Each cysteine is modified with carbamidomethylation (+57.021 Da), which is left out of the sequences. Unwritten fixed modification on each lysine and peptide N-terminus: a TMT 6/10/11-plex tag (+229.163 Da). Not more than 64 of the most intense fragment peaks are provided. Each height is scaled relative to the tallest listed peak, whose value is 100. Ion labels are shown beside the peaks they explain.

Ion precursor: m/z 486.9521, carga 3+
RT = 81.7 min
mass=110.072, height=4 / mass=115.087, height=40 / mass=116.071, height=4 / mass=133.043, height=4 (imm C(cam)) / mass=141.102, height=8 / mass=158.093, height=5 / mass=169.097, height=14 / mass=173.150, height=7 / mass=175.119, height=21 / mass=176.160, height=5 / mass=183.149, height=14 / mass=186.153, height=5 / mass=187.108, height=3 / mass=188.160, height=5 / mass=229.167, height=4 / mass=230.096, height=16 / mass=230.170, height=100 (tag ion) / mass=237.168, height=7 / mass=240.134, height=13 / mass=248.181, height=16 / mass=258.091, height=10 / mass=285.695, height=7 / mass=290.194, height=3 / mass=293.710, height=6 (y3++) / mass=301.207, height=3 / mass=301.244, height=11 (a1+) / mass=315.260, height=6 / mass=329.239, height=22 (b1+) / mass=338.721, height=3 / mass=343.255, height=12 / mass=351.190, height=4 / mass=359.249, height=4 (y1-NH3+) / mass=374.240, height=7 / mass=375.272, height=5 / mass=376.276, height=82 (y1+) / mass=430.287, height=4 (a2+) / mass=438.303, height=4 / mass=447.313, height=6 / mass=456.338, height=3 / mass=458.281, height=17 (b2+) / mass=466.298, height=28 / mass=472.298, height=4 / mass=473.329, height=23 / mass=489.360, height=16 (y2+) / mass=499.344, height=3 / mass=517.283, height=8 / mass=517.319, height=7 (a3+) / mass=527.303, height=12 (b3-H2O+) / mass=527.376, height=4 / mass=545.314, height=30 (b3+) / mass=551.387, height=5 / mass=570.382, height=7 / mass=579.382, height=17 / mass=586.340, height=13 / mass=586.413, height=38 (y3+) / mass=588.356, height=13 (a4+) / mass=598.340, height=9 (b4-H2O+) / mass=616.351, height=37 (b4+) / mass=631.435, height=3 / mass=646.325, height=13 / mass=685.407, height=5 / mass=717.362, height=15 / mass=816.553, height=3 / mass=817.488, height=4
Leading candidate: VESAPCPIK 99%
Modified residues: only the fixed ones; Chemical formula: C59[13C]8H113N13[15N]2O18S; Precursor error: +1.8 ppm; Explained intensity: 49%; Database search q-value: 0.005; Precursor neutral mass: 1457.834 Da

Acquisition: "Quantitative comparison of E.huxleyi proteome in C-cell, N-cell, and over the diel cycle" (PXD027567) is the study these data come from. The sample was obtained from Emiliania huxleyi. Quantitative TMT proteomics of whole-cell Emiliania huxleyi proteome over a 24 hour light/dark cycle, and comparing calcifying C-cells with non-calcifying N-cells. The design samples time points across the diel cycle. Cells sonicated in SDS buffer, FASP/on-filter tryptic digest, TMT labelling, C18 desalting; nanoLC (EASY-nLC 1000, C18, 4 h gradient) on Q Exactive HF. Protein cleavage by trypsin. Instrument: Q Exactive HF; fragmentation: HCD.